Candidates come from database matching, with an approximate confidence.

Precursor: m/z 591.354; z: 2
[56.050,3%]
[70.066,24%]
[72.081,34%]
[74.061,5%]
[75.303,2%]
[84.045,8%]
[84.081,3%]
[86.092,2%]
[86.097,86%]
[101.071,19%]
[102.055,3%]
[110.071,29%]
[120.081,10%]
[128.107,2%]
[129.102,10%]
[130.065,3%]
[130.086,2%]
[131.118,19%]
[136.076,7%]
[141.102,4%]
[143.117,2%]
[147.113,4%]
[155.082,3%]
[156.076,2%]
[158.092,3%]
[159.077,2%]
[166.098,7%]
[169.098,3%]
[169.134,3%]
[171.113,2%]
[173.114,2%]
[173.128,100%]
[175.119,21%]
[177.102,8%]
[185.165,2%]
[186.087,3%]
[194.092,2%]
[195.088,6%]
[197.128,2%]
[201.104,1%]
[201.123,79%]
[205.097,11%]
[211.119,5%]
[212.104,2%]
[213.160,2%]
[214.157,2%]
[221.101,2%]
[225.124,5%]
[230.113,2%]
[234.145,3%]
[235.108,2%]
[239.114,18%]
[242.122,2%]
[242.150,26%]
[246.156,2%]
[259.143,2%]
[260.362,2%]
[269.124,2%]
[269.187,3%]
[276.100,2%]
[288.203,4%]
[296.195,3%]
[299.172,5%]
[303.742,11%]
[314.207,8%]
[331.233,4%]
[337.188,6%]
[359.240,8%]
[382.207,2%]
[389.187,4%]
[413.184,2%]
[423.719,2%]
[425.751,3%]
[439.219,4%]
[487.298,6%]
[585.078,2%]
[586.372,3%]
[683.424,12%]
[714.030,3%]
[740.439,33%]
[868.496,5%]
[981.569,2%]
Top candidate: TVLQGPVQAIR
Conf.: 99%
PTMs: none
Calculated mass: 1180.6928 Da
Intensity explained: 68%
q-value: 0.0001
Neutral mass: 1180.693 Da
Order not fixed by the main ion series: T1-V2
Peaks accounted for: [(70.07, "imm(P)"), (72.08, "imm(V)"), (74.06, "a1"), (84.05, "imm(Q-NH3)"), (86.10, "imm(L/I)"), (101.07, "imm(Q)"), (155.08, "internal GP"), (158.09, "y1-NH3"), (169.13, "internal PV-CO"), (173.13, "a2"), (175.12, "y1"), (185.17, "internal VL-CO"), (186.09, "internal QG"), (197.13, "internal PV"), (201.12, "b2"), (213.16, "internal VL"), (214.16, "internal LQ-CO"), (242.15, "internal LQ"), (288.20, "y2"), (296.20, "b3-H2O"), (299.17, "internal LQG"), (314.21, "b3"), (359.24, "y3"), (382.21, "internal QGPV"), (487.30, "y4"), (586.37, "y5"), (683.42, "y6"), (740.44, "y7"), (868.50, "y8")]

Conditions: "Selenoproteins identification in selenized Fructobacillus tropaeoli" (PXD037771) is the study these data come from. The sample derives from Fructobacillus tropaeoli. Recorded for this sample: strain: CRL 2034; material: cell-free extract; medium: MRSf; time: 24 h growth; extract: size-exclusion chromatography selenium peak fraction, trypsin digest. Digest: trypsin. Recorded with HCD fragmentation (instrument: Q Exactive HF).